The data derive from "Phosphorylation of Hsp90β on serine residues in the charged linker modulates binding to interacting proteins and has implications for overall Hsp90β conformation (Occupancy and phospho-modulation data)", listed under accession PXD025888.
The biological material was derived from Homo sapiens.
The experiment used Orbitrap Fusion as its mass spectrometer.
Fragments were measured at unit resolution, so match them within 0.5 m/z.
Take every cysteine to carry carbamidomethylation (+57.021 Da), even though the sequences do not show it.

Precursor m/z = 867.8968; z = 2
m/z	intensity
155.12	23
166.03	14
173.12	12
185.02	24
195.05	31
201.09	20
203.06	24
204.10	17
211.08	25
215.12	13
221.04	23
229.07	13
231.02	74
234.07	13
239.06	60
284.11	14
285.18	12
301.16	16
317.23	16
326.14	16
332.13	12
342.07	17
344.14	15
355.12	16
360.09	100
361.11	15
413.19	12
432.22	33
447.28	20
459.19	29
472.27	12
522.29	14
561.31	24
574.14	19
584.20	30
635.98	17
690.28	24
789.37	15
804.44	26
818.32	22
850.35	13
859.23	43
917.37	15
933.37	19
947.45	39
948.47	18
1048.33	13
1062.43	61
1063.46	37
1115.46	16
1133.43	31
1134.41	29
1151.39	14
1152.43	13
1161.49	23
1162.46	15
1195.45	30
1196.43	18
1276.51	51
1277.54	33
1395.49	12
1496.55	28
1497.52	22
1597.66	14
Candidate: HTTSIFDDFSHYEK(+8)
Est. probability: 0.99
Mods: a heavy SILAC label on K14 | Chemical formula: C72[13C]6H107N17[15N]2O26 | Theoretical neutral mass: 1733.7777 Da | Bond coverage: 11 of 13 | Species: Homo sapiens
Ion assignments:
155.12	23	y1
166.03	14	unknown
173.12	12	unknown
185.02	24	unknown
195.05	31	unknown
201.09	20	unknown
203.06	24	unknown
204.10	17	unknown
211.08	25	a2
215.12	13	unknown
221.04	23	b2-H2O
229.07	13	unknown
231.02	74	unknown
234.07	13	unknown
239.06	60	b2
284.11	14	y2
285.18	12	unknown
301.16	16	unknown
317.23	16	unknown
326.14	16	unknown
332.13	12	unknown
342.07	17	unknown
344.14	15	unknown
355.12	16	unknown
360.09	100	unknown
361.11	15	unknown
413.19	12	unknown
432.22	33	unknown
447.28	20	y3
459.19	29	unknown
472.27	12	unknown
522.29	14	b5-H2O
561.31	24	unknown
574.14	19	unknown
584.20	30	y4
635.98	17	unknown
690.28	24	unknown
789.37	15	unknown
804.44	26	unknown
818.32	22	y6
850.35	13	unknown
859.23	43	p-H2O^2+
917.37	15	b8
933.37	19	y7
947.45	39	unknown
948.47	18	unknown
1048.33	13	y8
1062.43	61	unknown
1063.46	37	unknown
1115.46	16	unknown
1133.43	31	b10-H2O
1134.41	29	unknown
1151.39	14	b10
1152.43	13	unknown
1161.49	23	unknown
1162.46	15	unknown
1195.45	30	y9
1196.43	18	y9 iso1
1276.51	51	unknown
1277.54	33	unknown
1395.49	12	y11
1496.55	28	y12
1497.52	22	y12 iso1
1597.66	14	y13